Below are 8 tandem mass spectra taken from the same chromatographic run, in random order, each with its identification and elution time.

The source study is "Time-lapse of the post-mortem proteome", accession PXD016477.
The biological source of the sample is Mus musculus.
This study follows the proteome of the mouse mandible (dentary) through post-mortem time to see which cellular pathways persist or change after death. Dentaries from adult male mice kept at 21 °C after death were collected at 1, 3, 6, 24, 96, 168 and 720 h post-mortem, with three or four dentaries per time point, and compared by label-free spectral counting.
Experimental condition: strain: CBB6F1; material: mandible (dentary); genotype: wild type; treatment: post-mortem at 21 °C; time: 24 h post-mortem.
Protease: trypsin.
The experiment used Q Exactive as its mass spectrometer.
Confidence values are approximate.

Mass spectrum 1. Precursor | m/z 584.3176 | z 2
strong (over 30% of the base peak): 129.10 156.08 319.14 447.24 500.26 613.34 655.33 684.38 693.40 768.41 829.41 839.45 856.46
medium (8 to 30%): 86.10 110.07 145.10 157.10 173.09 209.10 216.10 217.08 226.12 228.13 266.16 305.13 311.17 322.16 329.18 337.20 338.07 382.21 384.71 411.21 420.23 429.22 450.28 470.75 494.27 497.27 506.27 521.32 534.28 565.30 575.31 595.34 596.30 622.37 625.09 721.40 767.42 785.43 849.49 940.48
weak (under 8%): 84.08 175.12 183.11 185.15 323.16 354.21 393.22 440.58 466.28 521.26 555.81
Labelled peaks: y1 156.08; y2 319.14; y3 447.24; y5 655.33; y6 768.41; y6++ 384.71; y7 839.45; y7++ 420.23; y8++ 470.75; y9++ 506.27; y10++ 555.81; b2 157.10; b3 228.13; b4 329.18; b8 721.40; b9 849.49; y3-H2O 429.22; y9-H2O++ 497.27; b4-H2O 311.17; b5-H2O 382.21; a2 129.10; parent-H2O++ 575.31; internal AT-CO 145.10; internal AT 173.09; internal AH 209.10; internal HK 266.16; internal AHK 337.20; internal ALAH 393.22; internal LAHK 450.28; internal AHKY 500.26; immonium K-NH3 84.08; immonium L/I 86.10; immonium H 110.07
Peptide call: GVATALAHKYH
Posterior probability: 99%
tR = 42.8 min

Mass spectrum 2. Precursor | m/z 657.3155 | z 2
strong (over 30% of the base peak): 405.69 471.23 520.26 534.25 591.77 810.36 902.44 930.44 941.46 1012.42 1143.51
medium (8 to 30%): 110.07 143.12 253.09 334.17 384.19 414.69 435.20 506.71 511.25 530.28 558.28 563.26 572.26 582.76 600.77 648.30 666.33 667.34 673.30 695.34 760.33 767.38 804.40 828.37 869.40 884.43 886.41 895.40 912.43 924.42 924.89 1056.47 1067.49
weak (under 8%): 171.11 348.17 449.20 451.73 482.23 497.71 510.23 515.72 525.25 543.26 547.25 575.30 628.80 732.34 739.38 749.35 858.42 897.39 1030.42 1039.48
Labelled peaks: y3 384.19; y4 547.25; y5 648.30; y6 804.40; y7 941.46; y7++ 471.23; y9 1143.51; y9++ 572.26; y10++ 628.80; b2 171.11; b5 510.23; b6 666.33; b7 767.38; b8 930.44; b9++ 534.25; b10++ 591.77; y9-H2O++ 563.26; b8-H2O 912.43; b9-H2O++ 525.25; b10-H2O++ 582.76; a2 143.12; a5 482.23; a8 902.44; internal DH 253.09; internal HRTY 558.28; immonium H 110.07
Peptide call: GLSDHRTYHDL
Posterior probability: 99%
tR = 43.4 min

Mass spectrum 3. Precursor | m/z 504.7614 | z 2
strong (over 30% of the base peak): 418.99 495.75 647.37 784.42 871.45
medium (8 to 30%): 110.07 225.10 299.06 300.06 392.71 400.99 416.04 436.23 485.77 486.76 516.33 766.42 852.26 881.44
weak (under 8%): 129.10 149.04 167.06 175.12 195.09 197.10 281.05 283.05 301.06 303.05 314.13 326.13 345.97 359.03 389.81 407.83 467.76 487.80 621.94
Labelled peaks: y1 175.12; y4 516.33; y5 647.37; y6 784.42; y6++ 392.71; y7 871.45; y7++ 436.23; b2 225.10; a2 197.10; parent-H2O++ 495.75; immonium H 110.07
Peptide call: HSHMVNKR
Posterior probability: 98%
tR = 18.5 min

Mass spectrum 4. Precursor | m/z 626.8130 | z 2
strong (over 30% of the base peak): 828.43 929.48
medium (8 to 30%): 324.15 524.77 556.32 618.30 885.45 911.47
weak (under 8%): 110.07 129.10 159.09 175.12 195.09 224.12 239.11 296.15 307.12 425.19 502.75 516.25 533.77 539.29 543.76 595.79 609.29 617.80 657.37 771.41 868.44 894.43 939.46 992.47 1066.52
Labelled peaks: y1 175.12; y5 556.32; y6 657.37; y7 771.41; y8 828.43; y9 929.48; y10++ 533.77; b2 324.15; b3 425.19; y5-NH3 539.29; y9-H2O 911.47; y10-H2O++ 524.77; a2 296.15; parent-H2O++ 617.80; parent-NH3++ 618.30; internal HT 239.11; immonium H 110.07; immonium W 159.09
Peptide call: WHTGNTPGQVR
Posterior probability: 99%
tR = 38.9 min

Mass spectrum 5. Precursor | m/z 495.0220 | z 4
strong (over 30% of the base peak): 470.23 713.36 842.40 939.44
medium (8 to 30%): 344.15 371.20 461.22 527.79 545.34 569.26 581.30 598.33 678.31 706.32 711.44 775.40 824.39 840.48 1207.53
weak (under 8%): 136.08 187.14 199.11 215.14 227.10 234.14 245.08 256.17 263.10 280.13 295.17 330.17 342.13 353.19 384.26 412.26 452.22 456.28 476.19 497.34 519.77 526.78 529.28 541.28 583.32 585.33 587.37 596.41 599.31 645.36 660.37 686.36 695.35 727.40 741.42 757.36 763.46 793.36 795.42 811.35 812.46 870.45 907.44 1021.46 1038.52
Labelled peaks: y2 234.14; y3 371.20; y5 598.33; y6 713.36; y7 842.40; y8 939.44; y8++ 470.23; y9 1038.52; y9++ 519.77; y12+++ 461.22; b5 497.34; b6 596.41; b7 711.44; b8 840.48; y3-H2O 353.19; y5-NH3 581.30; y6-H2O 695.35; y7-H2O 824.39; b15-NH3++ 795.42; internal PE-CO 199.11; internal PE 227.10; internal DE 245.08; internal VGV 256.17; internal PED 342.13; internal VDE 344.15; internal KVGV 384.26; internal QVHS 452.22; internal PEDQV 569.26; internal PEDQVH 706.32
Peptide call: LKVGVVDEVVPEDQVHSK
Posterior probability: 99%
tR = 65.3 min

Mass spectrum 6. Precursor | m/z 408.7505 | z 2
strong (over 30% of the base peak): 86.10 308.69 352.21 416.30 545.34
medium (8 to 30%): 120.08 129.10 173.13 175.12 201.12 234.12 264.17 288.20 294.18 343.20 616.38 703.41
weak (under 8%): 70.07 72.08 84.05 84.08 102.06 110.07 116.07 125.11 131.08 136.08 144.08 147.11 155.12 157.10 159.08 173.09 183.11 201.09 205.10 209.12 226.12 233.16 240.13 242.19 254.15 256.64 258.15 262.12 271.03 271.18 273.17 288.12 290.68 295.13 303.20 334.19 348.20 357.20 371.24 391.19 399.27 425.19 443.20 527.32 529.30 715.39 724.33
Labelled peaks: y1 175.12; y2 288.20; y3 416.30; y4 545.34; y4++ 273.17; y5 616.38; y5++ 308.69; y6 703.41; y6++ 352.21; b2 201.12; b5 529.30; y2-NH3 271.18; y3-NH3 399.27; y4-H2O++ 264.17; y6-H2O++ 343.20; b2-H2O 183.11; b3-H2O 254.15; b5-NH3++ 256.64; a2 173.13; internal SA-CO 131.08; internal SA 159.08; internal AE-CO 173.09; internal AE 201.09; internal EK-H2O 240.13; internal KL 242.19; internal EK 258.15; internal SAE 288.12; immonium E-H2O 84.05; immonium K-NH3 84.08; immonium L/I 86.10; immonium E 102.06
Peptide call: LSAEKLR
Posterior probability: 99%
tR = 46.8 min

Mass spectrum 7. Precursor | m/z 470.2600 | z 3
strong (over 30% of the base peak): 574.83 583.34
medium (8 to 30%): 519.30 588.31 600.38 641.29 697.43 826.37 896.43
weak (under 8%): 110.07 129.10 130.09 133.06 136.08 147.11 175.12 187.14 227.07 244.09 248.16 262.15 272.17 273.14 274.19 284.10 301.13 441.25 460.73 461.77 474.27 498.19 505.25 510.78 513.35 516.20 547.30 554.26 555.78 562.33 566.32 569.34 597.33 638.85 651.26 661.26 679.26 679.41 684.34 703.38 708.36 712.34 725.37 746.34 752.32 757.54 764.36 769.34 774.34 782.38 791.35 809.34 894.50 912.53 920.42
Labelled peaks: y1 147.11; y4 513.35; y5 600.38; y6 697.43; y8 912.53; y10++ 583.34; b2 244.09; b6 712.34; b8 896.43; b9++ 505.25; y1-H2O 129.10; y1-NH3 130.09; y10-NH3++ 574.83; y11-NH3++ 638.85; b2-NH3 227.07; a6 684.34
Peptide call: DQPRSQPSLRPK
Posterior probability: 99%
tR = 33.7 min

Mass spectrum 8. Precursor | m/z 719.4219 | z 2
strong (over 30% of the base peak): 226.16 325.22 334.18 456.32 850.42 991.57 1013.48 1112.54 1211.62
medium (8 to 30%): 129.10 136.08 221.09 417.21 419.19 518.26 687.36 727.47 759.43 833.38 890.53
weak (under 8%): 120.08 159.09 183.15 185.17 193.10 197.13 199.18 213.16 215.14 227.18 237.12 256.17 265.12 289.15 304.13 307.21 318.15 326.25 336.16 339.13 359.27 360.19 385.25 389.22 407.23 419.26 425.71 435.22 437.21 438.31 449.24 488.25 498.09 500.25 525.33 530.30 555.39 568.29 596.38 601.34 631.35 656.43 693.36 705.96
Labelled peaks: y3 359.27; y4 456.32; y5 555.39; y6 656.43; y7 727.47; y8 890.53; b2 221.09; b3 334.18; y2-H2O 213.16; y4-H2O 438.31; b5-H2O 530.30; b6-H2O 693.36; a2 193.10; internal TYA-H2O 318.15; internal VPK 325.22; internal TYA 336.16; internal GLLT 385.25; internal YATV 435.22; internal TYAT 437.21; internal LTYA 449.24; immonium Y 136.08
Peptide call: YGLLTYATVPKVL
Posterior probability: 99%
tR = 104.6 min